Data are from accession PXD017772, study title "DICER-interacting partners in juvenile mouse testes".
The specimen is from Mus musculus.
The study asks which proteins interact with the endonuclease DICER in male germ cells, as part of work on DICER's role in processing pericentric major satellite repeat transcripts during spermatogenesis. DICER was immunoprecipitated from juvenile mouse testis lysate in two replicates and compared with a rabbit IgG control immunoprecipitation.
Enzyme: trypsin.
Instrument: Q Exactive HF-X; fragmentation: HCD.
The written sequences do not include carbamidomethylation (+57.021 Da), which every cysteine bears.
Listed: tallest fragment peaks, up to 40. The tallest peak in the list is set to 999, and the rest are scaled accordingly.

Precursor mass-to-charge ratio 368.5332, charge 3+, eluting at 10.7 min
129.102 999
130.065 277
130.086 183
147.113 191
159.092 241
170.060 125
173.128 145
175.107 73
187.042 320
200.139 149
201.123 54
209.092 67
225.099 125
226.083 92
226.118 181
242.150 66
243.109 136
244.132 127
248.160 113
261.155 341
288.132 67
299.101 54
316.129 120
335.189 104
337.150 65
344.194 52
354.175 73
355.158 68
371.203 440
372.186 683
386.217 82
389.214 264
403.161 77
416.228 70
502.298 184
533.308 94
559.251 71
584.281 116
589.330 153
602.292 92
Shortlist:
1. AKWESLQNK, probability 99%
Modifications: none | Formula: C49H78N14O15 | Monoisotopic mass: 1102.5771 Da | Precursor error: +0.6 ppm | Cleavages seen: 7 of 8 | Species: Mus musculus | Precursor neutral mass: 1102.578 Da | Residues the ladder does not order: A1-K2
Peak assignments: 147.113 -> y1 +K, 261.155 -> y2 +N, 389.214 -> y3 +Q, 502.298 -> y4 +L, 589.330 -> y5 +S, 200.139 -> b2 +AK, 386.217 -> b3 +W, 602.292 -> b5 +ES, 129.102 -> y1-H2O, 130.086 -> y1-NH3, 244.132 -> y2-NH3, 371.203 -> y3-H2O, 372.186 -> y3-NH3, 584.281 -> b5-H2O, 173.128 -> int. SL-CO, 201.123 -> int. SL, 242.150 -> int. LQ, 243.109 -> int. QN, 288.132 -> int. WE-CO, 316.129 -> int. WE, 403.161 -> int. WES, 159.092 -> imm W